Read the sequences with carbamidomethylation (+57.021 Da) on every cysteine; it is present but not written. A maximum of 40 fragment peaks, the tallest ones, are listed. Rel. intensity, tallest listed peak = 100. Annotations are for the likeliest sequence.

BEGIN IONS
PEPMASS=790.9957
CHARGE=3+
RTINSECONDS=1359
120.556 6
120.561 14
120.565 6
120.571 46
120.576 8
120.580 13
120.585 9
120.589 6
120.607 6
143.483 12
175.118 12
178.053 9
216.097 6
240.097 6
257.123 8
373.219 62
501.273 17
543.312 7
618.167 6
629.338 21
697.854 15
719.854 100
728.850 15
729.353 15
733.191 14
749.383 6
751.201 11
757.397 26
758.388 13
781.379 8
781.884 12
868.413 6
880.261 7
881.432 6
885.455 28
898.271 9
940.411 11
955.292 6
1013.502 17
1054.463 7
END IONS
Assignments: {"175.12": "y1", "373.22": "y3", "501.27": "y4", "629.34": "y5", "757.40": "y6", "885.46": "y7", "1013.50": "y8", "868.41": "y15(2+)", "751.20": "b6", "898.27": "b7", "955.29": "b8", "728.85": "y13-NH3(2+)", "618.17": "b5-H2O", "733.19": "b6-H2O", "880.26": "b7-H2O", "216.10": "int. SQ", "257.12": "int. QQ", "729.35": "y13-NH3(2+)+i"}
Candidates:
1. EDEDM(+15.99)DFGSTSQQQQQQPTR (firm, 99%)
Formula: C93H143N29O42S; Explained intensity: 47%; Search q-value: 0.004; Protein match: Condensin complex subunit 1 (dpy-28, Q9U2M1); Residues: 18-37; Protein's organism: Caenorhabditis elegans; Measured neutral mass: 2369.965 Da; Specificity: one end was not made by the enzyme

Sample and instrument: This sample is of Caenorhabditis elegans origin. The sample: treatment: BS3 cross-linking; dose: 0.5 mM BS3; extract: in-gel trypsin digest of cross-linked bands. The peptides result from digestion with trypsin. Instrument = Orbitrap Ascend.